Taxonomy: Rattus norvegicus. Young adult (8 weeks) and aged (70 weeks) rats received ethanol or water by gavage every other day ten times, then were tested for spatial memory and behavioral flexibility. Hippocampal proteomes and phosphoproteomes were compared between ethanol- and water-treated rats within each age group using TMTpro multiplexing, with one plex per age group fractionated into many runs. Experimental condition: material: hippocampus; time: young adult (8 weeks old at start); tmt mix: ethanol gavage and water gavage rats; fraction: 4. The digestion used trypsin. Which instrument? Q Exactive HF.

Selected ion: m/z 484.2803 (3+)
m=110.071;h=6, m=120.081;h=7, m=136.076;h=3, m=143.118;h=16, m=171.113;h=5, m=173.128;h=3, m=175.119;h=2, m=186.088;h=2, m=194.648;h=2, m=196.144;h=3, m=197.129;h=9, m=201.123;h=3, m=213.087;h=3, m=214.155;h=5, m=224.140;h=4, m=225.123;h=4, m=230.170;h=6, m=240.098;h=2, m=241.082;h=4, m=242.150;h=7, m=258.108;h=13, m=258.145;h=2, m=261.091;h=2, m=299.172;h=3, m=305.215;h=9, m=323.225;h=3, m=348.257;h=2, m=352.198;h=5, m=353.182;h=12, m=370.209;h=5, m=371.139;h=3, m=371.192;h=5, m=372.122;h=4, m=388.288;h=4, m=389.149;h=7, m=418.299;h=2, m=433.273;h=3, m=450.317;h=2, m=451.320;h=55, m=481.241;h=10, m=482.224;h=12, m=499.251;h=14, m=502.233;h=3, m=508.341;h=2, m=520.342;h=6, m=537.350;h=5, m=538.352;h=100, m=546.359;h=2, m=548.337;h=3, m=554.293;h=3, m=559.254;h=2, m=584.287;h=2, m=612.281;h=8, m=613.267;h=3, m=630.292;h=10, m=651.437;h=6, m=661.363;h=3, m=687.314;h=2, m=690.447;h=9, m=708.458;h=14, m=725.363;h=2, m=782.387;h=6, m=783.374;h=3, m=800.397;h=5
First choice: QLQEMLGLSK[TMTpro]
Confidence in the match: very strong, 99%
Elemental formula: C57[13C]7H112N14[15N]2O19S | Calculated monoisotopic mass: 1449.8186 Da | Mass error: +0.3 ppm | Explained intensity: 80% | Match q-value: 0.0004 | From protein: Protein transport protein SEC23 (Sec23a, F7F6X6) | Measured neutral mass: 1449.819 Da | Residues whose order the peaks leave open: Q1-L2
Explained peaks:
- 143.118: internal-LG-CO
- 171.113: internal-LG
- 173.128: internal-LS-CO
- 201.123: internal-LS
- 214.155: a2
- 224.140: b2-H2O
- 225.123: b2-NH3
- 240.098: internal-QE-H2O
- 242.150: b2
- 258.108: internal-QE
- 258.145: internal-GLS
- 261.091: internal-EM
- 305.215: intact tag
- 352.198: b3-H2O
- 353.182: b3-NH3
- 370.209: b3
- 371.139: internal-QEM-H2O
- 371.192: internal-LQE
- 389.149: internal-QEM
- 451.320: y1
- 481.241: b4-H2O
- 482.224: b4-NH3
- 499.251: b4
- 502.233: internal-LQEM
- 520.342: y2-H2O
- 538.352: y2
- 612.281: b5-H2O
- 613.267: b5-NH3
- 630.292: b5
- 651.437: y3
- 690.447: y4-H2O
- 708.458: y4
- 725.363: b6-H2O
- 782.387: b7-H2O
- 783.374: b7-NH3
- 800.397: b7